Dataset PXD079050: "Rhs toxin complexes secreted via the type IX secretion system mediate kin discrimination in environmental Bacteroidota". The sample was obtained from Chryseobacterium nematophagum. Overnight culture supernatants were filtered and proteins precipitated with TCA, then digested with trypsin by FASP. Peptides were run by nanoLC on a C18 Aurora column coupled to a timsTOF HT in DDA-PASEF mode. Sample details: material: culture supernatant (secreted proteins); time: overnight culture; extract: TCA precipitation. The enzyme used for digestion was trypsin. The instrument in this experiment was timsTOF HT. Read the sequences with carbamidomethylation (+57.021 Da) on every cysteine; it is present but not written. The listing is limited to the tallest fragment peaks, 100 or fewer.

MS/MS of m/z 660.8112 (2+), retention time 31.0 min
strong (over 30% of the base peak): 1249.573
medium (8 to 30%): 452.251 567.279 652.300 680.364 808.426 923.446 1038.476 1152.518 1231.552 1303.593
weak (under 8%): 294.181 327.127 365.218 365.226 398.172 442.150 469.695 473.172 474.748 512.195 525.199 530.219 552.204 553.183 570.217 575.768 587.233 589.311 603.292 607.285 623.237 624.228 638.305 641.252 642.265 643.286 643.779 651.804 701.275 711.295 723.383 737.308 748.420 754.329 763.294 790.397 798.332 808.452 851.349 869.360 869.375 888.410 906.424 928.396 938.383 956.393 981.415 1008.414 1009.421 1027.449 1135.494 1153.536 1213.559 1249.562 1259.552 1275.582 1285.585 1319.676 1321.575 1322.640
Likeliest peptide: APNDDQLDSAFK
Conf.: near certain
PTMs: none
Precursor mass error: +6.4 ppm
Cleavages seen: 10 of 11
Observed mass: 1319.608 Da
Stretches of unproven order: F11-K12
What each peak is:
ion	m/z
y2	294.181
PND internal	327.127
y3	365.218
b4	398.172
y4	452.251
y5	567.279
PNDDQ internal	570.217
b6-H2O	623.237
b6-NH3	624.228
b6	641.252
precursor-H2O 2+	651.804
precursor-NH3 2+	652.300
y6	680.364
b7-NH3	737.308
b7	754.329
y7	808.426
b8-H2O	851.349
b8	869.360
y8-NH3	906.424
y8	923.446
a9	928.396
b9-H2O	938.383
b9	956.393
b10-H2O	1009.421
b10	1027.449
y9	1038.476
y10-NH3	1135.494
y10	1152.518
y11-H2O	1231.552
y11	1249.573